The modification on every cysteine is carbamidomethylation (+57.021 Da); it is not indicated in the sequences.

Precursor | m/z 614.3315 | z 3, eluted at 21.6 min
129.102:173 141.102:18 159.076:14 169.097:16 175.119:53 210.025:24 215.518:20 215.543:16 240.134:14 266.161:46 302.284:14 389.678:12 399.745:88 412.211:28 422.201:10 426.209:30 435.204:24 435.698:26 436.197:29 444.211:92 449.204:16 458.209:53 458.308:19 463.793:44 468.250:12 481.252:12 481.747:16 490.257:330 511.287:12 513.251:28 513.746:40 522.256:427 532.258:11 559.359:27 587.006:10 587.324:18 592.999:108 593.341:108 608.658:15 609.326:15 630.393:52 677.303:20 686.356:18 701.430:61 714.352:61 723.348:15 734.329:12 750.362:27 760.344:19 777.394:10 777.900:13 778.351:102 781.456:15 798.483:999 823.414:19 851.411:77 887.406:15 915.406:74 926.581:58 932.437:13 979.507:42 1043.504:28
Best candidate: RGTM[Oxidation]TNTHKPAATGIIR (99%)
Modified residues: oxidation on M4 | Elemental formula: C76H133N27O24S | Error: -0.6 ppm | Intensity explained: 71% | Cleavages seen: 10 of 16 | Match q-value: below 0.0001 | Protein: 40S ribosomal protein S19 (Esi_0187_0055, D7FP92) | Residues: 90-106 | Protein's organism: Ectocarpus siliculosus | Order not shown by the fragments: R1-N6, G14-I15
Assigned peaks: [(141.102, "internal PA-CO"), (159.076, "internal GT"), (169.097, "internal PA"), (175.119, "y1"), (240.134, "internal PAA"), (266.161, "internal HK"), (389.678, "b7 2+"), (399.745, "y8 2+"), (449.204, "b8-H2O 2+"), (458.209, "b8 2+"), (458.308, "y4"), (463.793, "y9 2+"), (481.252, "internal NTHK"), (511.287, "internal PAATGI"), (513.251, "b9-H2O 2+"), (513.746, "b9-NH3 2+"), (522.256, "b9 2+"), (559.359, "y5"), (592.999, "prec-CH4SO 3+"), (608.658, "prec-NH3 3+"), (630.393, "y6"), (677.303, "b6"), (701.430, "y7"), (714.352, "b7-CH4SO"), (760.344, "b7-H2O"), (777.394, "b15 2+"), (777.900, "b15 2+ iso1"), (778.351, "b7"), (781.456, "y8-NH3"), (798.483, "y8"), (851.411, "b8-CH4SO"), (915.406, "b8"), (926.581, "y9"), (979.507, "b9-CH4SO"), (1043.504, "b9")]

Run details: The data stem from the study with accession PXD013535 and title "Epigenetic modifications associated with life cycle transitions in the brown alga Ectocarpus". Derived from Ectocarpus siliculosus. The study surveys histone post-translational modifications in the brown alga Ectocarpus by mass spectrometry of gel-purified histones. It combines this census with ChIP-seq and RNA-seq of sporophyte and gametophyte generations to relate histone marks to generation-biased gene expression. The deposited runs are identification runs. Experimental condition: strain: Ec32; material: histones from isolated nuclei; extract: acid-extracted histones, SDS-PAGE gel band, protease digest. Protein digestion was performed with trypsin. Acquisition: HCD on Q Exactive HF-X.